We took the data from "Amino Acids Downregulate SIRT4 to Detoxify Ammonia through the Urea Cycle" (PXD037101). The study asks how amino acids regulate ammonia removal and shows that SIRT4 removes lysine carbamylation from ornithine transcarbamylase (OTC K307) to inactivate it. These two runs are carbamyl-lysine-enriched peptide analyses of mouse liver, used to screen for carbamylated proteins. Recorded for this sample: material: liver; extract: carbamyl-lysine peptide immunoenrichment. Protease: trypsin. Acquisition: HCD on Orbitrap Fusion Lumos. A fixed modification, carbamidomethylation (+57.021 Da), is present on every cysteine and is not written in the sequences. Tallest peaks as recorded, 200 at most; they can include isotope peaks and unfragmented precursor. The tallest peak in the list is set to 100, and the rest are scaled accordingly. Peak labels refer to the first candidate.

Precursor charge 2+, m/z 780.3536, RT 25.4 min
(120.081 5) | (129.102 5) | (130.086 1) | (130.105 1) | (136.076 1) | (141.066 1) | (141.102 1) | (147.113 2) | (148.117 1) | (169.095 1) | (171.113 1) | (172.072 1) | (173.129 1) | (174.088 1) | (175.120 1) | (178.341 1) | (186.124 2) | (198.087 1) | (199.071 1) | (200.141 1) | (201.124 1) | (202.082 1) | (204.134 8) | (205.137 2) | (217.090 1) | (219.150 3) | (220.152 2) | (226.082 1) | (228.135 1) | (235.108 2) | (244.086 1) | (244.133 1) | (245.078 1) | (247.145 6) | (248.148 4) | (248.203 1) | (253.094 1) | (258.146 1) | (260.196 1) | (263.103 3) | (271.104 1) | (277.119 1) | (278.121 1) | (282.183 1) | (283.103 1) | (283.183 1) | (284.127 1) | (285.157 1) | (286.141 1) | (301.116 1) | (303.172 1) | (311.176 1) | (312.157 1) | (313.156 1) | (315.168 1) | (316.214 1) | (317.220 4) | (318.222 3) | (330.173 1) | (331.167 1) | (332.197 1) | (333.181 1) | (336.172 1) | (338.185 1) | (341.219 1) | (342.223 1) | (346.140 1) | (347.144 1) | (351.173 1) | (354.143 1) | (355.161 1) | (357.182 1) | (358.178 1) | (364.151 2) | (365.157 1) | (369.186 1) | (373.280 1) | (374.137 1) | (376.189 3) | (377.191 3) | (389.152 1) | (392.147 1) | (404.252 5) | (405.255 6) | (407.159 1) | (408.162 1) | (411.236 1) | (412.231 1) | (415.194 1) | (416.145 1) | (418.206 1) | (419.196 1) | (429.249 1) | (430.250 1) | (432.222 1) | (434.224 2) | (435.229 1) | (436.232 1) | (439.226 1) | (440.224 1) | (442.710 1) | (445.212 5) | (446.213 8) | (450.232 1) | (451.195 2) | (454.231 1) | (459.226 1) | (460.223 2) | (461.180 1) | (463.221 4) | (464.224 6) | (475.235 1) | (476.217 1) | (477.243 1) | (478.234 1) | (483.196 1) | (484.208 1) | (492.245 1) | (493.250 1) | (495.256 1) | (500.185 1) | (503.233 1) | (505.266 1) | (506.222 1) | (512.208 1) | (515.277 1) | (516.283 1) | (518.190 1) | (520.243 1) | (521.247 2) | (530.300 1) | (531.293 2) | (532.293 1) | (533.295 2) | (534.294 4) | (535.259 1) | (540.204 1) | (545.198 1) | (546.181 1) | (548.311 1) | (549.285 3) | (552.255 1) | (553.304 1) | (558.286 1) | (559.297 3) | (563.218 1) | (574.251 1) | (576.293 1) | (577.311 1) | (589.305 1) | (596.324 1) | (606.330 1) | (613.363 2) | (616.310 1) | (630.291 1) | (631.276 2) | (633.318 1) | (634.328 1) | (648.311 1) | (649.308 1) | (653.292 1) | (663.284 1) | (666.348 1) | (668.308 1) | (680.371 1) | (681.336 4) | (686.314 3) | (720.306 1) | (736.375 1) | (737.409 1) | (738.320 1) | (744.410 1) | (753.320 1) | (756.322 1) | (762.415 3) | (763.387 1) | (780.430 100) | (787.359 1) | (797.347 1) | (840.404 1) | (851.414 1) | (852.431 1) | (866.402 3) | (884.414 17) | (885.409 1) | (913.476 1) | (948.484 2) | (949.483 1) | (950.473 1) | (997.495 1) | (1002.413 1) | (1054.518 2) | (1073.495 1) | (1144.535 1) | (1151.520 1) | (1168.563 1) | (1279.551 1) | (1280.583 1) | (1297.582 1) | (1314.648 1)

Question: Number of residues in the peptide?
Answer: 14 residues.

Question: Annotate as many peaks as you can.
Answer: 120.08 imm F, 129.10 y1-H2O, 130.09 y1-NH3, 130.11 y1-H2O 13C, 147.11 y1, 148.12 y1 13C, 186.12 y2-H2O, 204.13 y2, 205.14 y2 13C, 235.11 a2, 263.10 b2, 283.10 ENG-H2O internal, 285.16 NGL internal, 301.12 ENG internal, 315.17 y3-H2O, 333.18 y3, 354.14 THD internal, 364.15 a3, 374.14 b3-H2O, 392.15 b3, 416.15 DENG internal, 434.22 y4, 435.23 y4 13C, 442.71 y8^2, 451.20 PTHD internal, 545.20 b5-H2O, 546.18 b5-NH3, 563.22 b5, 668.31 y6-H2O, 686.31 y6, 756.32 b7-NH3, 787.36 y7, 866.40 y8-H2O, 884.41 y8, 997.50 y9, 1054.52 y10, 1168.56 y11, 1280.58 y12-NH3

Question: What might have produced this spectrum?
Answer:
- FDENGLPTHDTEGK 0.99

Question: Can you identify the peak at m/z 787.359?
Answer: m/z 787.359 is labelled y7, which refers to the last 7 residues (THDTEGK), charge 1+.

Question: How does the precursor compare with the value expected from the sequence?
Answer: The m/z should be 780.3523 in theory, so the error is +1.7 ppm.

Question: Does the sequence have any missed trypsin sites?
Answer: Zero missed sites.